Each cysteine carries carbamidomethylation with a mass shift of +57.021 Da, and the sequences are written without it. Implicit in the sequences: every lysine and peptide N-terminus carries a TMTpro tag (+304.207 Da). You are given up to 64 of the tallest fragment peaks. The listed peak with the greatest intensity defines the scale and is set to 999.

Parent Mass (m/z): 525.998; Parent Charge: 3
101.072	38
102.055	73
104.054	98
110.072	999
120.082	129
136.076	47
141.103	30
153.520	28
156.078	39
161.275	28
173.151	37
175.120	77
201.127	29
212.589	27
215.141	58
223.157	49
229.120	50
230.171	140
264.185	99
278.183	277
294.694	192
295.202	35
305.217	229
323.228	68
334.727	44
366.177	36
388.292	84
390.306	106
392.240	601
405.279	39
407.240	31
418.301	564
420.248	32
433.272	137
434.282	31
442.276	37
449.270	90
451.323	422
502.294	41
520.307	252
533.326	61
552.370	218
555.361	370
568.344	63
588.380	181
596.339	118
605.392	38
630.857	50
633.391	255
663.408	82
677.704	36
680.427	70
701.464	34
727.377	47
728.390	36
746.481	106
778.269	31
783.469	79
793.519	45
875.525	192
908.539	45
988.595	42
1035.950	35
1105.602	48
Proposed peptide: IHIDLQTK
Match probability: 99%
Alternative assignments: none close
Chemical formula: C59[13C]14H124N14[15N]4O19; Monoisotopic mass: 1574.9641 Da; Share of listed intensity explained: 56%; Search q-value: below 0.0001; From protein: N-acyl-phosphatidylethanolamine-hydrolyzing phospholipase D (Napepld, Q8BH82); Stretches of unproven order: none
Labelled peaks: 101.072: imm(Q); 110.072: imm(H); 201.127: internal ID-CO; 229.120: internal ID; 278.183: b2++; 305.217: whole tag; 334.727: b3++; 366.177: internal HID; 390.306: a1; 392.240: b4++; 418.301: b1; 451.323: y1; 552.370: y2; 555.361: b2; 663.408: y3-NH3; 680.427: y3; 783.469: b4; 793.519: y4; 908.539: y5

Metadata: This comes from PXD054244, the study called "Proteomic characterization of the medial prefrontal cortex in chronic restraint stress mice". Sample source (organism): Mus musculus. Sample conditions: material: medial prefrontal cortex. The proteins underwent trypsin digestion. Acquisition was done on Orbitrap Fusion Lumos.